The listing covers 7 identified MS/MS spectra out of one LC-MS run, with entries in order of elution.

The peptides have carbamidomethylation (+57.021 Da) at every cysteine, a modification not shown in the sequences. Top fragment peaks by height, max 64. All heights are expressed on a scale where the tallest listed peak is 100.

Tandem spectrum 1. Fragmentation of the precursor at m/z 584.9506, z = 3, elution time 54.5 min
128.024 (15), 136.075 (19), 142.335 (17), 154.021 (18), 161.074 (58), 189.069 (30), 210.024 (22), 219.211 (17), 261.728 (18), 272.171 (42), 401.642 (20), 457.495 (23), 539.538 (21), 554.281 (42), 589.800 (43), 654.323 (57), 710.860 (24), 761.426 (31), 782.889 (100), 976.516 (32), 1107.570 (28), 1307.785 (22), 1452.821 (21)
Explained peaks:
y7: 761.426
y9: 976.516
y10^2+: 554.281
y11^2+: 589.800
y12^2+: 654.323
y13^2+: 710.860
y15^2+: 782.889
b2: 189.069
a2: 161.074
Hits: {"GMGSLEAMSQGKESGKR": "strong"}
Bond coverage: 7 of 16

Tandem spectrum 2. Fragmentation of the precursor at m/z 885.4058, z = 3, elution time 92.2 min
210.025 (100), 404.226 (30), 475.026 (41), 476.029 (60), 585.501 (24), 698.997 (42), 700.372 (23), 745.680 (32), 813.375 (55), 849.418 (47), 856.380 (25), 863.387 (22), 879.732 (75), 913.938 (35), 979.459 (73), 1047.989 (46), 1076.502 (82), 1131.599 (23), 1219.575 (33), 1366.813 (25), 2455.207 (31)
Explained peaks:
y4: 404.226
y15^2+: 849.418
y16^2+: 913.938
y17^2+: 979.459
y18^2+: 1047.989
y19^2+: 1076.502
y22^2+: 1219.575
y22^3+: 813.375
precursor-17^3+: 879.732
Hits: {"SEANTGHMEGYMKTEAERLDATGR": "strong"}
Bond coverage: 7 of 23

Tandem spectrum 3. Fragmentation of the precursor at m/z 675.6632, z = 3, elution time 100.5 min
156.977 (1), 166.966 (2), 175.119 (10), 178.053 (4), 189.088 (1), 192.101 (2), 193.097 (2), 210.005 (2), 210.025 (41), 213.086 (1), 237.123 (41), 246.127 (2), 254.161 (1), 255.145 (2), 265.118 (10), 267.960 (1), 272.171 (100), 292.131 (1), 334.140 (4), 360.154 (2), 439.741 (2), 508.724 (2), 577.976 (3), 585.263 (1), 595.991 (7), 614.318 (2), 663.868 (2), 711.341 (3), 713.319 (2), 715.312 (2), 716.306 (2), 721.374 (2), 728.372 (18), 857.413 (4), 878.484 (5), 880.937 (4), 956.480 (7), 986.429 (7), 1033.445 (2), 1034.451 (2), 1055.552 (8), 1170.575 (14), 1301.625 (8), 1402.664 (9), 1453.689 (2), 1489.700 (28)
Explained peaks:
y1: 175.119
y2: 272.171
y12^2+: 721.374
y15^2+: 880.937
b2: 265.118
y2-18: 254.161
y2-17: 255.145
b3-18: 334.140
a2: 237.123
int(ST): 189.088
int(DP): 213.086
int(PPVRYD): 728.372
Hits: {"TYSTMDVVEPPVRYDPR": "strong"}
Bond coverage: 4 of 16

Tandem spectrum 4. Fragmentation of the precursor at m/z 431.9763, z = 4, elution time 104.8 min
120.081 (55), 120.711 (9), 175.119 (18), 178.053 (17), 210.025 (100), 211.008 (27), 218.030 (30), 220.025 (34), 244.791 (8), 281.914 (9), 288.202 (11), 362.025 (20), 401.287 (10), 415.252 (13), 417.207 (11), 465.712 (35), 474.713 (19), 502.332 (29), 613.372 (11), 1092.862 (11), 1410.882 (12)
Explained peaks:
y1: 175.119
y2: 288.202
y3: 401.287
y4: 502.332
b8^2+: 474.713
y5-17: 613.372
b8-18^2+: 465.712
immonium F: 120.081
Hits: {"HHRDDTVSFQTLLR": "strong"}
Bond coverage: 5 of 13

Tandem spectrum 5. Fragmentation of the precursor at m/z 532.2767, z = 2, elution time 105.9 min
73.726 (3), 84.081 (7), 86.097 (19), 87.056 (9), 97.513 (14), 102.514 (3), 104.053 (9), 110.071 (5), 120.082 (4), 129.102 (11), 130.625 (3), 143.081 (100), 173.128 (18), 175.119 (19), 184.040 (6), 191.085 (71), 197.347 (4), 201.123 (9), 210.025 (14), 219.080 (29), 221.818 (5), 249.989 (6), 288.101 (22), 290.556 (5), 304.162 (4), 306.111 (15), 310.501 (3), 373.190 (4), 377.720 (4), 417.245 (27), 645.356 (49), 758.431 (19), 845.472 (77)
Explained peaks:
y1: 175.119
y2: 304.162
y3: 417.245
y5: 645.356
y7: 845.472
b2: 219.080
b3: 306.111
b3-18: 288.101
a2: 191.085
int(SL-28): 173.128
int(SL): 201.123
immonium L/I: 86.097
immonium M: 104.053
Hits: {"SMSLLDIER": "very strong"}
Bond coverage: 6 of 8

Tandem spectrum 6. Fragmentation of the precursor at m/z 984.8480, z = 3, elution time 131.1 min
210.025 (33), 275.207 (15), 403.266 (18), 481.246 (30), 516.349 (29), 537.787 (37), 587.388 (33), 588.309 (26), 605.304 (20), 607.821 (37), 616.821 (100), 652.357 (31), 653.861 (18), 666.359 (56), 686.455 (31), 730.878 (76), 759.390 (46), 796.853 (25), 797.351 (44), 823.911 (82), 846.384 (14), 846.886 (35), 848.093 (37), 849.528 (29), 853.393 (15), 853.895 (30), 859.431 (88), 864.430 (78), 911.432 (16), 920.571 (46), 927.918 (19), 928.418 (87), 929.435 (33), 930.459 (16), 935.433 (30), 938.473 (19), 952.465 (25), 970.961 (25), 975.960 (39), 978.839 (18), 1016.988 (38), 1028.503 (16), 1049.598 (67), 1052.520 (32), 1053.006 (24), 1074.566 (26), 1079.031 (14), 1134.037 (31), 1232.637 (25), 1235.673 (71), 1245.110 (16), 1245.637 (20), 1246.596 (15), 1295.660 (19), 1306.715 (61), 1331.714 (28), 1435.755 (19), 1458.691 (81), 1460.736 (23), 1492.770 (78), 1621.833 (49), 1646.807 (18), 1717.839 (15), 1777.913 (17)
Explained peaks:
y2: 275.207
y3: 403.266
y4: 516.349
y5: 587.388
y6: 686.455
y7: 849.528
y9: 1049.598
y10: 1235.673
y11: 1306.715
y11^2+: 653.861
y12: 1435.755
y13: 1492.770
y14: 1621.833
y16: 1777.913
b8: 864.430
b9^2+: 481.246
b10: 1074.566
b10^2+: 537.787
b11^2+: 588.309
b12: 1232.637
b12^2+: 616.821
b13: 1331.714
b13^2+: 666.359
b14: 1460.736
b14^2+: 730.878
b15^2+: 759.390
b16: 1646.807
b16^2+: 823.911
b17: 1717.839
b17^2+: 859.431
b18^2+: 952.465
b19^2+: 1016.988
b20^2+: 1052.520
b21^2+: 1134.037
b12-18^2+: 607.821
precursor-18^3+: 978.839
Hits: {"HGEIREAAPLTGVEGEAWEAYVALQKK": "very strong"}
Bond coverage: 18 of 26

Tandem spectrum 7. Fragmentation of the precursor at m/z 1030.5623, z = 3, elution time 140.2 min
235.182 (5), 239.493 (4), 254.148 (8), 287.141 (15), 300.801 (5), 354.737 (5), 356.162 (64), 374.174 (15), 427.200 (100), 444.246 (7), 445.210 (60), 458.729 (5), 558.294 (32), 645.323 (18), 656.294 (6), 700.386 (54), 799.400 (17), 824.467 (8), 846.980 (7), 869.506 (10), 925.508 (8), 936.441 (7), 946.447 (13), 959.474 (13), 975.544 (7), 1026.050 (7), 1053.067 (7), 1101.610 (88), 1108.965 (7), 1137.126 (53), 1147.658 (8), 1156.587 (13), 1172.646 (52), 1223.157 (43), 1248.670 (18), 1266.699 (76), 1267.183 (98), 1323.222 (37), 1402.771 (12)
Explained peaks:
y5: 700.386
y17^2+: 925.508
y20^2+: 1053.067
y21^2+: 1101.610
y22^2+: 1137.126
y23^2+: 1172.646
y24^2+: 1223.157
y25^2+: 1266.699
y26^2+: 1323.222
b2: 287.141
b3: 374.174
b4: 445.210
b5: 558.294
b6: 645.323
b3-18: 356.162
b4-18: 427.200
b8-18: 799.400
Hits: {"(ac)-MLSALSTAAPAAIASAVATRPAPLDHIFQR": "strong"}
Bond coverage: 11 of 29

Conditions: The study covers Leishmania tarentolae and Trypanosoma cruzi cruzi. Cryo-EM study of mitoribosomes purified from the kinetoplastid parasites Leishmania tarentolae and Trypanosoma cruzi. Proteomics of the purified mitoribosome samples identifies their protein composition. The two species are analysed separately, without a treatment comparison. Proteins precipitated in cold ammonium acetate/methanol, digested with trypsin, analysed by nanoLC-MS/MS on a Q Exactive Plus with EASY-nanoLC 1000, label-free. The sample was digested using trypsin.